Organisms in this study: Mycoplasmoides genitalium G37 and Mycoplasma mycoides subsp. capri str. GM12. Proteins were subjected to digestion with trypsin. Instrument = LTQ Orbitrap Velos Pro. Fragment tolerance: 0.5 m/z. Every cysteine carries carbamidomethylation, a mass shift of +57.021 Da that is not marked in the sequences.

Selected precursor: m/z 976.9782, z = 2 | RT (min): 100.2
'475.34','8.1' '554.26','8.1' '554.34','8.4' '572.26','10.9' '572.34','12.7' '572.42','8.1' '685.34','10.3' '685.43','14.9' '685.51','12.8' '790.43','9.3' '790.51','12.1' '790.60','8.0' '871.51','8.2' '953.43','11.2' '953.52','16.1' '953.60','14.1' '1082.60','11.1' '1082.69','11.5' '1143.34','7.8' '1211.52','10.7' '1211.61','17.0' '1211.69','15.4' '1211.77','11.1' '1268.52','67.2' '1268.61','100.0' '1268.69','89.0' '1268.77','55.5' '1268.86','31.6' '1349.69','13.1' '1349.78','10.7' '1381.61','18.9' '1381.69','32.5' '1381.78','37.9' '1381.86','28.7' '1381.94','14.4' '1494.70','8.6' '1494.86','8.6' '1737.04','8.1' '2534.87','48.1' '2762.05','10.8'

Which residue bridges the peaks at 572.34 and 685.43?
The gap comes to 113.09. The residue that fits is leucine or isoleucine (L/I), residue mass 113.08.

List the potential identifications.
SEELLIGEEYWETLNK
Match probability: 99%

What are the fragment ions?
y4 at 475.34 | b5-H2O at 554.34 | b5 at 572.34 | b6 at 685.43 | y6 at 790.51 | b8 at 871.51 | y7 at 953.52 | y8 at 1082.69 | y9 at 1211.61 | y10 at 1268.61 | b11 at 1349.69 | y11 at 1381.78 | y12 at 1494.86 | y14 at 1737.04

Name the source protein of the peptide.
Shikimate kinase family protein (TS59_0426, A0AAE2EHU1, Mycoplasma mycoides), residues 148 to 163.

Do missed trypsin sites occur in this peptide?
No missed cleavages.

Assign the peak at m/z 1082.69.
The peak at m/z 1082.69 is assigned to y8, which represents the last 8 residues (EYWETLNK), charge 1+.

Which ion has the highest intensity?
The ion y10 gives the peak at m/z 1268.61; it corresponds to the last 10 residues (GEEYWETLNK), charge 1+.